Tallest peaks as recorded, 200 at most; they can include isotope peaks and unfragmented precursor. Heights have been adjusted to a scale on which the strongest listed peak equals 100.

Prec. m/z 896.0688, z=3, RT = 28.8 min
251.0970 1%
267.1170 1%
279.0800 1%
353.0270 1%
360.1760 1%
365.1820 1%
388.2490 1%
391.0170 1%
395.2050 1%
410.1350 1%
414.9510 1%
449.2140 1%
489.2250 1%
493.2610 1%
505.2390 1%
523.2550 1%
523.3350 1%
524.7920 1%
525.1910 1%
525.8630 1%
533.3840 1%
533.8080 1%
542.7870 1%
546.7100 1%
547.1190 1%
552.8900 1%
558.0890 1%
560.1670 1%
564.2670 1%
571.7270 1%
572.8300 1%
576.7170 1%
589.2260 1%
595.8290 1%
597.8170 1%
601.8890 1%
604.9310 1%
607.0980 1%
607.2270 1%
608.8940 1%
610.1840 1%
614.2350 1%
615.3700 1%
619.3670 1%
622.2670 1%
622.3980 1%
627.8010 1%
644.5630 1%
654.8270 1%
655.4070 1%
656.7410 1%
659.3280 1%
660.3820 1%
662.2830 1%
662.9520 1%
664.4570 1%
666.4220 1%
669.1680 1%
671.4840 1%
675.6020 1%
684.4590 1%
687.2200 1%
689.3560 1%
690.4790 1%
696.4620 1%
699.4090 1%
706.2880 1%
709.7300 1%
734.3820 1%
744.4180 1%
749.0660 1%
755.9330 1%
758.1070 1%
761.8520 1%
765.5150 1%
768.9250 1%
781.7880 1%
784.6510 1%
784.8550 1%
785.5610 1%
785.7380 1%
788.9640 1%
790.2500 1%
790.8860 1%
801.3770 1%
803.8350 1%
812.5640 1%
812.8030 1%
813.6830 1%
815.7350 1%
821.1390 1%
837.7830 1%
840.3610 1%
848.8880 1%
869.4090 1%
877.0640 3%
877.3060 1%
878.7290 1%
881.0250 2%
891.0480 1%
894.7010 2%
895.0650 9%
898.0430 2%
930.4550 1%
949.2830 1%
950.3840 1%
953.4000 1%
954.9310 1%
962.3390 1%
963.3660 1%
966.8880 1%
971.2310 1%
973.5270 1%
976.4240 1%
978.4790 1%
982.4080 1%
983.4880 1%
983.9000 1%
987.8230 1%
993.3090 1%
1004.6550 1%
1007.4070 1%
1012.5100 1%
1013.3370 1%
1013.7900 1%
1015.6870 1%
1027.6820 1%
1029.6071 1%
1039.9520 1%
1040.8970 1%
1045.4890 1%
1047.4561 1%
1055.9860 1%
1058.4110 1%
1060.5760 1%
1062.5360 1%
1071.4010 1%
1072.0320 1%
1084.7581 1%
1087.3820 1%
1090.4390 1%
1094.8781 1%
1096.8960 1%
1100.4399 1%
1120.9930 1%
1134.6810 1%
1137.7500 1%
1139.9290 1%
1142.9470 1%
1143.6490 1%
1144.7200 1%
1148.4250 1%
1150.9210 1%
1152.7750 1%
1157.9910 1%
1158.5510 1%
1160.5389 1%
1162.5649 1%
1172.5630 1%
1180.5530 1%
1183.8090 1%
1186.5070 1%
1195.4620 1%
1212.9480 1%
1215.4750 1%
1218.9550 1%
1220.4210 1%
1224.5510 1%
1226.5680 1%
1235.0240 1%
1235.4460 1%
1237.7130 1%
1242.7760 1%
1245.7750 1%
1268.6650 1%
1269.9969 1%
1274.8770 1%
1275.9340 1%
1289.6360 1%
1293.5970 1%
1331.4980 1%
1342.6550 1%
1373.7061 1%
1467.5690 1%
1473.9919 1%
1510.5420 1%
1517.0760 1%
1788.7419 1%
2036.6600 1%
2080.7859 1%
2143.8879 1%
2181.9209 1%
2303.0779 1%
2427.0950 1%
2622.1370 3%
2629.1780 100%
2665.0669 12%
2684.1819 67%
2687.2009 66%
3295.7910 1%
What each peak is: 388.2490 y4, 699.4090 y7 +PDV, 930.4550 y9 +AC[Carbamidomethyl], 1045.4890 y10 +D, 523.2550 y10^2, 1160.5389 y11 +D, 954.9310 y18^2, 950.3840 b9, 1007.4070 b10 +G, 1100.4399 b20^2
Candidate: FGGK[Carbamidomethyl]DTDGDGIYDKDDAC[Carbamidomethyl]PDVAGLK
Chance of being right: 0.15
Other candidates: FGGKDTDGDGIYDK[Carbamidomethyl]DDAC[Carbamidomethyl]PDVAGLK [0.10]
These differ only in where the modification sits.
Measured neutral mass: 2685.185 Da

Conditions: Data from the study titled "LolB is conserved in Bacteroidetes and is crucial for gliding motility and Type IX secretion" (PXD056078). The sample was obtained from Flavobacterium johnsoniae. Protease: trypsin. Instrument used: timsTOF Pro.